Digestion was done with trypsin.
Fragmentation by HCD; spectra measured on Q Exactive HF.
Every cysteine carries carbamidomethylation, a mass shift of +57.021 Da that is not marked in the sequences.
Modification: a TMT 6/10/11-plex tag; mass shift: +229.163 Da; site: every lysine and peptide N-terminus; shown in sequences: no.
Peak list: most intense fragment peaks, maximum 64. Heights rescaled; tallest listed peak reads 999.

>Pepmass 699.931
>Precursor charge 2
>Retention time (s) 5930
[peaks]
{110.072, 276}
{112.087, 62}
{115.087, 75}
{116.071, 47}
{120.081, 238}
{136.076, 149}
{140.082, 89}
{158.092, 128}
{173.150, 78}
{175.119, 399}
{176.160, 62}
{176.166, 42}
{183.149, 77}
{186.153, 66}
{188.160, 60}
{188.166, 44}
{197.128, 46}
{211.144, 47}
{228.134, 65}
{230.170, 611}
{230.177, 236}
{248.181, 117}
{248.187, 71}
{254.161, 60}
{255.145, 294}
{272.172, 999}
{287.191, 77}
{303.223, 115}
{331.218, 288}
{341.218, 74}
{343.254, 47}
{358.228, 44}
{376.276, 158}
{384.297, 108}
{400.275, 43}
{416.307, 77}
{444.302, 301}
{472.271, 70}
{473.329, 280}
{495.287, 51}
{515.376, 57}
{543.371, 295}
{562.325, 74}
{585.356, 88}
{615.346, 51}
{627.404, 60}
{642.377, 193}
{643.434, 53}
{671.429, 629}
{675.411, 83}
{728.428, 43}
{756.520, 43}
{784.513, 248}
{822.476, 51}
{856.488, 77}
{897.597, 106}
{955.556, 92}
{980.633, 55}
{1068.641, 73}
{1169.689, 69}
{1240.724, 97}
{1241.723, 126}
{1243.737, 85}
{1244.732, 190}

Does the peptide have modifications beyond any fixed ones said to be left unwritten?
No, nothing to report.

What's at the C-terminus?
Arginine, R.

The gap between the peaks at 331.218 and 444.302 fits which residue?
The interval measures 113.084 and matches leucine or isoleucine (L/I), residue mass 113.084.

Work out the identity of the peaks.
112.09 is immonium R-NH3, 158.09 is y1-NH3, 175.12 is y1, 228.13 is VQ internal, 230.17 is tag ion, 254.16 is y2-H2O, 255.15 is y2-NH3, 272.17 is y2, 303.22 is a1, 331.22 is b1, 341.22 is LVQ internal, 416.31 is a2, 444.30 is b2, 515.38 is a3, 543.37 is b3, 615.35 is y5, 643.43 is a4, 671.43 is b4, 728.43 is y6, 756.52 is a5, 784.51 is b5, 856.49 is y7, 897.60 is b6, 955.56 is y8, 980.63 is b7-H2O, 1068.64 is y9

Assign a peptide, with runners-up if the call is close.
TLVQILTEPR 0.99

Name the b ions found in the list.
b1, b2, b3, b4, b5 and b6.